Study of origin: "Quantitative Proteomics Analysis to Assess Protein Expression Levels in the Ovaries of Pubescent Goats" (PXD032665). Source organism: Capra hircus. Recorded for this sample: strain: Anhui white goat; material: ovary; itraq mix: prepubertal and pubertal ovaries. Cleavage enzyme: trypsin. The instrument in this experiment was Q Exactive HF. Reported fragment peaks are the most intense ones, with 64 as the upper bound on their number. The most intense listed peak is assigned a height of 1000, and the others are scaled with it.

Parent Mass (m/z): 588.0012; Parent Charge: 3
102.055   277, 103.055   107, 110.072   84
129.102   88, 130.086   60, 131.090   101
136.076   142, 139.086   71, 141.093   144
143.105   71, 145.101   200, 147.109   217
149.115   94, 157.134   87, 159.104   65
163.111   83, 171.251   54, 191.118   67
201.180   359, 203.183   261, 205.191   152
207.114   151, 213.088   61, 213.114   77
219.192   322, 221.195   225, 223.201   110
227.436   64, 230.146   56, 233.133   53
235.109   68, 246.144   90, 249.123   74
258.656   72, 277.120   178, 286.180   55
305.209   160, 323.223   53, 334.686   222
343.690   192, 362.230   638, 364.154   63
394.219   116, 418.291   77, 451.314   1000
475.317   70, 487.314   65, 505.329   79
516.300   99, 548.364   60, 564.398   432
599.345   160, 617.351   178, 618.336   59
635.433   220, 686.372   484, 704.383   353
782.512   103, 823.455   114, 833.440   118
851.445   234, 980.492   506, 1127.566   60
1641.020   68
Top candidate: (+304.21)-GPGTSFEFALK(+304.21)
Posterior probability: 0.99
Share of listed intensity explained: 49%
Bonds covered: 9 of 10
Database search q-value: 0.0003
Precursor neutral mass: 1760.982 Da
What each peak is: 102.055 imm E, 305.209 intact tag, 362.230 b1, 451.314 y1, 516.300 b3, 564.398 y2, 599.345 b4-H2O, 617.351 b4, 635.433 y3, 686.372 b5-H2O, 704.383 b5, 782.512 y4, 823.455 a6, 833.440 b6-H2O, 851.445 b6, 980.492 b7, 1127.566 b8